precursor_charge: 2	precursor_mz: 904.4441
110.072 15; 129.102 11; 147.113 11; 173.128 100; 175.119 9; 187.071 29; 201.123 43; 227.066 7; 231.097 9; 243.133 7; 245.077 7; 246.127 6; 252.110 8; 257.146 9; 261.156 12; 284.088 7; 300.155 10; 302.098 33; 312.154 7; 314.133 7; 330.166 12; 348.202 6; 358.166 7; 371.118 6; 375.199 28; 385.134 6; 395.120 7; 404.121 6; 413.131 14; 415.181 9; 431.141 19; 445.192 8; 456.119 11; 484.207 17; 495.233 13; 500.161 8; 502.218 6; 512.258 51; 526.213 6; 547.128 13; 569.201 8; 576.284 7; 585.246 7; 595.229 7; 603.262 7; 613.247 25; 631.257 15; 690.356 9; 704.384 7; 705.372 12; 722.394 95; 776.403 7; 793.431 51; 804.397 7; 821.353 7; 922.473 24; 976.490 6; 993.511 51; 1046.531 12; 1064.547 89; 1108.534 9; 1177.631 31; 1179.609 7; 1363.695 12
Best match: SIEDGEIAAEAPLHNGGK [secure]
Molecular formula: C76H122N22O29
Error: -0.6 ppm
Share of listed intensity explained: 82%
Backbone bonds with an ion: 14 of 17
Observed mass: 1806.874 Da
Identified fragments:
- 147.113: y1
- 261.156: y3
- 375.199: y4
- 512.258: y5
- 722.394: y7
- 793.431: y8
- 922.473: y9
- 993.511: y10
- 1064.547: y11
- 1177.631: y12
- 1363.695: y14
- 201.123: b2
- 330.166: b3
- 445.192: b4
- 502.218: b5
- 631.257: b6
- 129.102: y1-H2O
- 495.233: y5-NH3
- 705.372: y7-NH3
- 776.403: y8-NH3
- 976.490: y10-NH3
- 1046.531: y11-H2O
- 312.154: b3-H2O
- 484.207: b5-H2O
- 613.247: b6-H2O
- 173.128: a2
- 603.262: a6
- 187.071: int GE
- 227.066: int ED-H2O
- 243.133: int IE
- 245.077: int ED
- 252.110: int HN
- 284.088: int EDG-H2O
- 300.155: int GEI
- 302.098: int EDG
- 348.202: int PLH
- 415.181: int IEDG
- 431.141: int EDGE
- 110.072: Imm-H

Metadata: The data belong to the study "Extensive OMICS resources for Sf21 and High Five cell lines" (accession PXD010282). Species listed for the study: Spodoptera frugiperda and Trichoplusia ni. Experimental condition: strain: Sf21; material: cells; extract: tryptic peptides, high pH reversed-phase prefractionated; method: MaxQuant Andromeda peak list, HCD FTMS. Protease for the digest: trypsin. Charge deconvolution was applied to those fragments whose charge was readable.